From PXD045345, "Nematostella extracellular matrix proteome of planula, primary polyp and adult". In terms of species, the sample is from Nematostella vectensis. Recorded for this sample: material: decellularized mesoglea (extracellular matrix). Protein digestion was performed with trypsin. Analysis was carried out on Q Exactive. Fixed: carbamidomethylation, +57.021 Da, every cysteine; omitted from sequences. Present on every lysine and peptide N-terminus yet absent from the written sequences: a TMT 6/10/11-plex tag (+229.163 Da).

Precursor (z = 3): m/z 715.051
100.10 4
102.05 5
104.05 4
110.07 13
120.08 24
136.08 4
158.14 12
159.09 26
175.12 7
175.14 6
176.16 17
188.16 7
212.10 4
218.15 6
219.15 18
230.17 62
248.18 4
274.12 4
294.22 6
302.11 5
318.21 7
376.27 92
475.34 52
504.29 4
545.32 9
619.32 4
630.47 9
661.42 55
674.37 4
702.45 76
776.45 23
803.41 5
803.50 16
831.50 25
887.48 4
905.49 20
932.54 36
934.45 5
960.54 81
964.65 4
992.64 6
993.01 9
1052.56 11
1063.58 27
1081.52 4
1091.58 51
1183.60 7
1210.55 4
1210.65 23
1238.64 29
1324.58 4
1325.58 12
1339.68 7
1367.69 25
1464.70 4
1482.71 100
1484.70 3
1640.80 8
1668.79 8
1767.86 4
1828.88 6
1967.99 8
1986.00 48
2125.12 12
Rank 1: KDEEMFEDWVK
Assignment confidence: very high, 99%
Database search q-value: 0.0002 | Source protein: Barrier-to-autointegration factor-like protein (NEMVEDRAFT_v1g167466, A7S7R7) | Observed mass: 2142.131 Da
Fragment assignments:
100.10 4 ?
102.05 5 E immonium
104.05 4 M immonium
110.07 13 ?
120.08 24 F immonium
136.08 4 ?
158.14 12 ?
159.09 26 W immonium
175.12 7 ?
175.14 6 ?
176.16 17 ?
188.16 7 ?
212.10 4 ?
218.15 6 ?
219.15 18 ?
230.17 62 tag ion
248.18 4 ?
274.12 4 internal DW-CO
294.22 6 b1^2
302.11 5 internal DW
318.21 7 ?
376.27 92 y1
475.34 52 y2
504.29 4 ?
545.32 9 ?
619.32 4 ?
630.47 9 ?
661.42 55 y3
674.37 4 ?
702.45 76 b2
776.45 23 y4
803.41 5 ?
803.50 16 a3
831.50 25 b3
887.48 4 y5-H2O
905.49 20 y5
932.54 36 a4
934.45 5 ?
960.54 81 b4
964.65 4 ?
992.64 6 ?
993.01 9 ?
1052.56 11 y6
1063.58 27 a5
1081.52 4 ?
1091.58 51 b5
1183.60 7 y7
1210.55 4 ?
1210.65 23 a6
1238.64 29 b6
1324.58 4 ?
1325.58 12 ?
1339.68 7 a7
1367.69 25 b7
1464.70 4 b8-H2O
1482.71 100 b8
1484.70 3 ?
1640.80 8 a9
1668.79 8 b9
1767.86 4 b10
1828.88 6 ?
1967.99 8 ?
1986.00 48 ?
2125.12 12 ?